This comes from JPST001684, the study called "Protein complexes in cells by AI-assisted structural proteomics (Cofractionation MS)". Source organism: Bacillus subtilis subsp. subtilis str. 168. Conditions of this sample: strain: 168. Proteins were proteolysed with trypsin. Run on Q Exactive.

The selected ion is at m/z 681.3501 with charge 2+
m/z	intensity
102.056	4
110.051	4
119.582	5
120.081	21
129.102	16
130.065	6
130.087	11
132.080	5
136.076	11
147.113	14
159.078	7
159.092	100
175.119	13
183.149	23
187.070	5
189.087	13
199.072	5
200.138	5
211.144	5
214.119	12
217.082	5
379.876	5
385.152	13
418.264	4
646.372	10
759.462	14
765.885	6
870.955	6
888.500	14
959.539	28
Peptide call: DTWAEIDLSAIK (99%)
PTMs: none
Elemental formula: C61H96N14O21
Calculated monoisotopic mass: 1360.6874 Da
Intensity explained: 66%
Bonds covered: 7 of 11
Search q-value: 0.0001
Measured neutral mass: 1360.686 Da
Explained peaks:
| m/z | ion |
|---|---|
| 147.113 | y1 +K |
| 418.264 | y4 +SAI |
| 646.372 | y6 +DL |
| 759.462 | y7 +I |
| 888.500 | y8 +E |
| 959.539 | y9 +A |
| 217.082 | b2 +DT |
| 129.102 | y1-H2O |
| 130.087 | y1-NH3 |
| 199.072 | b2-H2O |
| 385.152 | b3-H2O |
| 189.087 | a2 |
| 159.078 | internal SA |
| 102.056 | imm. E |
| 159.092 | imm. W |